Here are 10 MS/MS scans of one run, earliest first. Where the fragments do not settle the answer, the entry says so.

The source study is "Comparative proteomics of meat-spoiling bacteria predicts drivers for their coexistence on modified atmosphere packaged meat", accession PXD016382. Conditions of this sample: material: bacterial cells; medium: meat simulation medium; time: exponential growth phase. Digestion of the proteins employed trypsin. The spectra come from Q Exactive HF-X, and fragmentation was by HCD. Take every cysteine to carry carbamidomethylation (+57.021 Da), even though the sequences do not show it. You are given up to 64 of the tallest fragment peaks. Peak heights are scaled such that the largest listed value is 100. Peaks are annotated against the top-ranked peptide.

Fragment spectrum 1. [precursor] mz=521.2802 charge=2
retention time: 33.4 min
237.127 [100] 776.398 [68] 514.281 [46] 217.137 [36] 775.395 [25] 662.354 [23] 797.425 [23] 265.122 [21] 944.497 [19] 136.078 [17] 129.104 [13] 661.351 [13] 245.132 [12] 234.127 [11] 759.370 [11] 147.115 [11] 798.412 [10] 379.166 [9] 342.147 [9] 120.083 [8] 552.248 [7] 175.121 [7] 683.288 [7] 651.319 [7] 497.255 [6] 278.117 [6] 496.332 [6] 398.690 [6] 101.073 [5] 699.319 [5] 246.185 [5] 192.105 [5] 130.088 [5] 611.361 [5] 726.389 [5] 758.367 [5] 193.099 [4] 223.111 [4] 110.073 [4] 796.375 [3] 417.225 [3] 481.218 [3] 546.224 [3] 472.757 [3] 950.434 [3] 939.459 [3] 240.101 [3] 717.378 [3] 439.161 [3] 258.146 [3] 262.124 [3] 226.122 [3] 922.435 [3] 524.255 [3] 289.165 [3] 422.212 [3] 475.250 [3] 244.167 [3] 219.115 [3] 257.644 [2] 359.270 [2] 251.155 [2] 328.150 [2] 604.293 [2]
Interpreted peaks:
m/z 110.073: imm H
m/z 120.083: imm F
m/z 129.104: y1-H2O
m/z 130.088: y1-NH3
m/z 147.115: y1
m/z 217.137: a2
m/z 245.132: b2
m/z 246.185: y2
m/z 342.147: b6++
m/z 359.270: y3
m/z 398.690: b7++
m/z 439.161: int ADDH
m/z 472.757: y8++
m/z 496.332: y4
m/z 546.224: b5
m/z 611.361: y5
m/z 683.288: b6
m/z 726.389: y6
m/z 796.375: b7
m/z 797.425: y7
m/z 944.497: y8
Sequence: PFADDHLVK
Certainty: 0.99
Next best: none

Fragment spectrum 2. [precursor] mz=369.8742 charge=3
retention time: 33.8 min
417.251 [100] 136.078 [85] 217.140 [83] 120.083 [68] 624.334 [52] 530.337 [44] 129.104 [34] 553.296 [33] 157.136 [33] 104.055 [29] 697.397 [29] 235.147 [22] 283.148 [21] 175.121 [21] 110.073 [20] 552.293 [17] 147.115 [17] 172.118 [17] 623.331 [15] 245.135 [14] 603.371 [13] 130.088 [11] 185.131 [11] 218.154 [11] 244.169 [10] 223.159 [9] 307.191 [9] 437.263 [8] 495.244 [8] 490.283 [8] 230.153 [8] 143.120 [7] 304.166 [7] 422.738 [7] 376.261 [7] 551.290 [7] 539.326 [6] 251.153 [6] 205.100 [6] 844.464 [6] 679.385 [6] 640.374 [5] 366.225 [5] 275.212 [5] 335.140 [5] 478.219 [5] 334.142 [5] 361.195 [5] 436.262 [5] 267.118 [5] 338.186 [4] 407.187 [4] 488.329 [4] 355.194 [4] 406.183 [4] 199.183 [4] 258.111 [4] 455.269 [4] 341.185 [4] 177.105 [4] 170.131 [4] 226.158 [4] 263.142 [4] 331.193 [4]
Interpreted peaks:
m/z 120.083: imm F
m/z 129.104: y1-H2O
m/z 130.088: y1-NH3
m/z 136.078: imm Y
m/z 147.115: y1
m/z 235.147: a2
m/z 263.142: b2
m/z 275.212: y2
m/z 376.261: y3
m/z 422.738: y7++
m/z 539.326: y4
m/z 640.374: y5
m/z 679.385: y6-H2O
m/z 697.397: y6
m/z 844.464: y7
Sequence: VYFGTYTKK as its M+1 isotope
Certainty: 0.99
Next best: none

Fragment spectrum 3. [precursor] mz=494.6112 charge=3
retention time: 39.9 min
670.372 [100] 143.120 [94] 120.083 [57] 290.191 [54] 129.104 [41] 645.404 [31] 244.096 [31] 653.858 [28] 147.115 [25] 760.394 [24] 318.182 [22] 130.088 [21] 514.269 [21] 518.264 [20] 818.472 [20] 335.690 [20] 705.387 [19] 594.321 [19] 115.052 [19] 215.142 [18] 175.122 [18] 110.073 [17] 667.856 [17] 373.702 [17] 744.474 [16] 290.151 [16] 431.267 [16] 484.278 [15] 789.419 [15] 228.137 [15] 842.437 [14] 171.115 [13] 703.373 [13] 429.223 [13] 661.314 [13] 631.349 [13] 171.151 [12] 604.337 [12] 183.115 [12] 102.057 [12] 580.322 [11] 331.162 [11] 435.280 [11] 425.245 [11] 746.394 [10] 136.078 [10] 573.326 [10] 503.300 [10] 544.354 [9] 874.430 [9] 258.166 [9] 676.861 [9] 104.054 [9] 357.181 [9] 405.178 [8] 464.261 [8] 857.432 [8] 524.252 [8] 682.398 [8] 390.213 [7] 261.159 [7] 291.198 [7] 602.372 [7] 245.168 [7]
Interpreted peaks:
m/z 102.057: imm E
m/z 120.083: imm F
m/z 129.104: y1-H2O
m/z 130.088: y1-NH3
m/z 136.078: imm Y
m/z 147.115: y1
m/z 464.261: b8++
m/z 484.278: y8++
m/z 514.269: b4
m/z 594.321: b10++
m/z 653.858: y11-H2O++
m/z 667.856: b11++
Sequence: RLEDSGLRPYFK as its M+1 isotope
Certainty: 0.70
Next best: none

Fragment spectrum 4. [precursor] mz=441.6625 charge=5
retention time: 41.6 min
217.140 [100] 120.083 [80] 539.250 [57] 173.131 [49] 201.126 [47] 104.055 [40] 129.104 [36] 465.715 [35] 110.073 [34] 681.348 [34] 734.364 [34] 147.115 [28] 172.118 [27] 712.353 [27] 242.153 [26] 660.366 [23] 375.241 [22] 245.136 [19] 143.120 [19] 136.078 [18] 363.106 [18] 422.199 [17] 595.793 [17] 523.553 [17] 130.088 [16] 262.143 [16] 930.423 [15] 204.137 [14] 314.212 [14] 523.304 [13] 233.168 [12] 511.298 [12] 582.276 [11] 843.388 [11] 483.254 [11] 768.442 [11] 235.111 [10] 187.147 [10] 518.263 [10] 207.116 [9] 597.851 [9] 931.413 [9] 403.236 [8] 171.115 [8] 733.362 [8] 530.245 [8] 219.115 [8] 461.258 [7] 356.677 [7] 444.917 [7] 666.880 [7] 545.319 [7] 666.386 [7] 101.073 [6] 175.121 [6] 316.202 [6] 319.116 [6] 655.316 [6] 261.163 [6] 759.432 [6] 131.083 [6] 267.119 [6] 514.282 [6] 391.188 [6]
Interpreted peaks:
m/z 110.073: imm H
m/z 129.104: y1-H2O
m/z 130.088: y1-NH3
m/z 147.115: y1
m/z 187.147: a2
m/z 262.143: y2
m/z 391.188: y3
m/z 511.298: y14+++
m/z 660.366: y6
m/z 759.432: y7
Sequence: ITDKLTPVRPSVHVGLVEDK as its M+1 isotope
Certainty: 0.90
Next best: none

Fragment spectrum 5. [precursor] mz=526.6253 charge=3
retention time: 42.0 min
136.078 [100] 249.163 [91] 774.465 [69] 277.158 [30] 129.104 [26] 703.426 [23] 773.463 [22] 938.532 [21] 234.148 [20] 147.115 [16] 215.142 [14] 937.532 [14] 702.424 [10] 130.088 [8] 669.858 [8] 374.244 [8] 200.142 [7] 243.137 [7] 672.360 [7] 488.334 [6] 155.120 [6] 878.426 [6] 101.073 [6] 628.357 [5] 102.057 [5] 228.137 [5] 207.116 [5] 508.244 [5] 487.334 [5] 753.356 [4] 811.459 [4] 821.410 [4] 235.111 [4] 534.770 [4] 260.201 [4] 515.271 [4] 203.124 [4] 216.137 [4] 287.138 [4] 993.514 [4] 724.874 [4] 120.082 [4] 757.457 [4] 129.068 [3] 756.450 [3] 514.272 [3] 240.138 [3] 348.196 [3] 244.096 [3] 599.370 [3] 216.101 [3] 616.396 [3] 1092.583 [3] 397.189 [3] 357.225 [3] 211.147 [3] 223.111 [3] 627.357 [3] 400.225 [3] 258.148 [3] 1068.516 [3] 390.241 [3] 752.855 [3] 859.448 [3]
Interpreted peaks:
m/z 102.057: imm E
m/z 129.104: y1-H2O
m/z 130.088: y1-NH3
m/z 136.078: imm Y
m/z 147.115: y1
m/z 216.137: y2-H2O
m/z 234.148: y2
m/z 240.138: b2-H2O
m/z 258.148: b2
m/z 672.360: b11++
m/z 724.874: y12++
m/z 993.514: y8
m/z 1092.583: y9
Sequence: KENIVDYLRPDSK as its M+1 isotope
Certainty: 0.80
Next best: none

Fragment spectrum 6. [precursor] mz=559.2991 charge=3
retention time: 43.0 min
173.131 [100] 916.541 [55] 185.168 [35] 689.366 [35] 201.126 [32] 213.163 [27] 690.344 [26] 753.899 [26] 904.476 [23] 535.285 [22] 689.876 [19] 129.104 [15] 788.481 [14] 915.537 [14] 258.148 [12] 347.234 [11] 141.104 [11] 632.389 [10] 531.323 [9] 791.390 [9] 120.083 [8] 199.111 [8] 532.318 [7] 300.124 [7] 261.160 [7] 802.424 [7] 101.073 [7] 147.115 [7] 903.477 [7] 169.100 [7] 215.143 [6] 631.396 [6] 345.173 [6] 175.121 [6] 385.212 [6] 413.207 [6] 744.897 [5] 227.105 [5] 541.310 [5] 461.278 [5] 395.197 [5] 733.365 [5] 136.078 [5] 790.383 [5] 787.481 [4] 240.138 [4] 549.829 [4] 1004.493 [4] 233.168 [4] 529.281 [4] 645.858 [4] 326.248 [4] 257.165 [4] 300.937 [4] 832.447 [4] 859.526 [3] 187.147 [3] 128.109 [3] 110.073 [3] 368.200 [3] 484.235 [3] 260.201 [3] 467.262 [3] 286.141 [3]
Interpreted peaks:
m/z 136.078: imm Y
m/z 141.104: a2
m/z 169.100: b2
m/z 175.121: y1
m/z 531.323: y8++
m/z 535.285: y13+++
m/z 645.858: y10++
m/z 744.897: y12-H2O++
m/z 753.899: y12++
m/z 802.424: y13++
Sequence: APESNDYLLNINRR as its M+1 isotope
Certainty: 0.90
Next best: none

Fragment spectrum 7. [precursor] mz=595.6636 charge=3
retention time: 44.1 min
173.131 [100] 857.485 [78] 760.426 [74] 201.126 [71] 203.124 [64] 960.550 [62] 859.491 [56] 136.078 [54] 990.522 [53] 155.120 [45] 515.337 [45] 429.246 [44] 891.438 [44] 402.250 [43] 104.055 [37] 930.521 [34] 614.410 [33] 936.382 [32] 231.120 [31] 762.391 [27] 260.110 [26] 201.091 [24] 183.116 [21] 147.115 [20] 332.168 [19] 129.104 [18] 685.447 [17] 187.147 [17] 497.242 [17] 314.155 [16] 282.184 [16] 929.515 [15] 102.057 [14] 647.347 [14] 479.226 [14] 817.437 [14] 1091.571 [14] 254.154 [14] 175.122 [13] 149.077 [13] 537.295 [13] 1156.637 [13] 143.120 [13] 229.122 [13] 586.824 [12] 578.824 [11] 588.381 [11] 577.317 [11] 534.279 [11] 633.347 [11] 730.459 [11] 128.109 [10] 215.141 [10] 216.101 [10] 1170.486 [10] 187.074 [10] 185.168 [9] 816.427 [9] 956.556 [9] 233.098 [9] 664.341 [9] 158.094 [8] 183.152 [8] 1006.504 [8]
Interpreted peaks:
m/z 102.057: a1
m/z 129.104: y1-H2O
m/z 147.115: y1
m/z 187.074: b2
m/z 429.246: y7++
m/z 497.242: b5-H2O
m/z 578.824: y10++
m/z 647.347: y5
m/z 760.426: y6
m/z 857.485: y7
m/z 956.556: y8
m/z 1156.637: y10
Sequence: EGINTIAEVPLNEKEK as its M+1 isotope
Certainty: 0.90
Next best: none

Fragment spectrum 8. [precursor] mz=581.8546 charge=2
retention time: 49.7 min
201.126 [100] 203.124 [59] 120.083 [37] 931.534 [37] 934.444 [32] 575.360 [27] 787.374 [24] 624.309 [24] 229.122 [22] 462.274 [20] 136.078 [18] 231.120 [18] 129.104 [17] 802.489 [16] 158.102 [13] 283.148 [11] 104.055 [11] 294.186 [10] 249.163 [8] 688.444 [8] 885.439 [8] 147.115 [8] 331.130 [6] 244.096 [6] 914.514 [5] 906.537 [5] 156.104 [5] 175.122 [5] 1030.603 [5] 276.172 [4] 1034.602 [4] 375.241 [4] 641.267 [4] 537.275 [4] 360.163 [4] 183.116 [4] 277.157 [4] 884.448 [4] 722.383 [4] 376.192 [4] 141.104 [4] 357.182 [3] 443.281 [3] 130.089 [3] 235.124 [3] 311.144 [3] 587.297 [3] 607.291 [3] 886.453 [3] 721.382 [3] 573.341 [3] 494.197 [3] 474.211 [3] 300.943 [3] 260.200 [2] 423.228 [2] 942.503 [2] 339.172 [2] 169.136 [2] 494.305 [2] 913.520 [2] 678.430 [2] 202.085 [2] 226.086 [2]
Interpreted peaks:
m/z 120.083: imm F
m/z 129.104: y1-H2O
m/z 130.089: y1-NH3
m/z 147.115: y1
m/z 260.200: y2
m/z 494.305: y4
m/z 573.341: precursor-NH3++
m/z 678.430: y6
m/z 906.537: y8
m/z 1034.602: y9
Sequence: KQDLALSFLK
Certainty: 0.80
Next best: none

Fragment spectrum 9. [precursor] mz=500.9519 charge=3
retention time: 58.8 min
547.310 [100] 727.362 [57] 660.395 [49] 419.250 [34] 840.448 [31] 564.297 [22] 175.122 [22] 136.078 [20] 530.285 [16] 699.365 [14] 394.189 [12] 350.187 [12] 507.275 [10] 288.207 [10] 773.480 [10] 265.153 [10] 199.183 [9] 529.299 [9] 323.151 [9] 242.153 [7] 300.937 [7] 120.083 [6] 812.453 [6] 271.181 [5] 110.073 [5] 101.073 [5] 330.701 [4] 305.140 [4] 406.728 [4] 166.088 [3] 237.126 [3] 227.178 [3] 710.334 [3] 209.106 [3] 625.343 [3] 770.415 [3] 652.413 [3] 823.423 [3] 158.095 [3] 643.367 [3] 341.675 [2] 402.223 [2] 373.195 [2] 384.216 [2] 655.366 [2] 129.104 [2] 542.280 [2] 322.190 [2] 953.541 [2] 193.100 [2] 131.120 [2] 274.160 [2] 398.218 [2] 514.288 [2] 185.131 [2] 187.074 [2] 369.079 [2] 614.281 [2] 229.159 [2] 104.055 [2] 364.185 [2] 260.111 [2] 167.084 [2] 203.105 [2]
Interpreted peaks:
m/z 101.073: imm Q
m/z 104.055: imm M
m/z 110.073: imm H
m/z 136.078: imm Y
m/z 158.095: a2
m/z 175.122: y1
m/z 185.131: int AL
m/z 199.183: int LI-CO
m/z 209.106: int AH
m/z 227.178: int LI
m/z 242.153: int IQ
m/z 260.111: int QM
m/z 271.181: y2-NH3
m/z 274.160: y4++
m/z 288.207: y2
m/z 305.140: b3-H2O
m/z 322.190: y5-NH3++
m/z 323.151: b3
m/z 330.701: y5++
m/z 364.185: b7++
m/z 373.195: int IQM
m/z 394.189: b4
m/z 402.223: y3-NH3
m/z 419.250: y3
m/z 507.275: b5
m/z 529.299: y4-H2O
m/z 530.285: y4-NH3
m/z 547.310: y4
m/z 564.297: b6
m/z 643.367: y5-NH3
m/z 660.395: y5
m/z 699.365: a7
m/z 710.334: b7-NH3
m/z 727.362: b7
m/z 773.480: y6
m/z 812.453: a8
m/z 823.423: b8-NH3
m/z 840.448: b8
m/z 953.541: b9
Sequence: NAHALGYLIQMLR as its M+1 isotope
Certainty: 0.99
Next best: none

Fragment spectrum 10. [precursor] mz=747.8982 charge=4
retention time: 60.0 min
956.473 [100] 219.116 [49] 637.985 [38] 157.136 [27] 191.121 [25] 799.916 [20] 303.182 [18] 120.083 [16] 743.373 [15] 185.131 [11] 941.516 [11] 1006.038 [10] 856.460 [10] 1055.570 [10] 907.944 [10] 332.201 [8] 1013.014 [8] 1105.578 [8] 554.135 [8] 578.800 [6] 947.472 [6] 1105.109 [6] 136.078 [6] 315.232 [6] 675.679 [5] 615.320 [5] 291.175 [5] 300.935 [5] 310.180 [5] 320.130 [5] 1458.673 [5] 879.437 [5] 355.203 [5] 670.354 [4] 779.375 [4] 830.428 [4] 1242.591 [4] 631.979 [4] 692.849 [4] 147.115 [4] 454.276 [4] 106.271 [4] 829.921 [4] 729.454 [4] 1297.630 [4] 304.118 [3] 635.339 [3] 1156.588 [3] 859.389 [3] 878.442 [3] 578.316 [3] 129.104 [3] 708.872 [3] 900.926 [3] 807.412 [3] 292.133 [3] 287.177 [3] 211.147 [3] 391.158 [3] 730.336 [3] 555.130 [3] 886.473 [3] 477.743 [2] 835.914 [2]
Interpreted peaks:
m/z 120.083: imm F
m/z 136.078: imm Y
m/z 157.136: a2
m/z 185.131: b2
m/z 303.182: y2
m/z 304.118: int STD
m/z 355.203: b4-H2O
m/z 578.316: y9++
m/z 692.849: y11++
m/z 743.373: y12++
m/z 779.375: b7
m/z 799.916: y13++
m/z 856.460: y14++
m/z 878.442: b8
m/z 941.516: y16++
m/z 1006.038: y17++
m/z 1055.570: y18++
m/z 1105.109: y19++
Sequence: AISTDYQVVEGLILTNDSFIHRPDQR as its M+1 isotope
Certainty: 0.90
Next best: none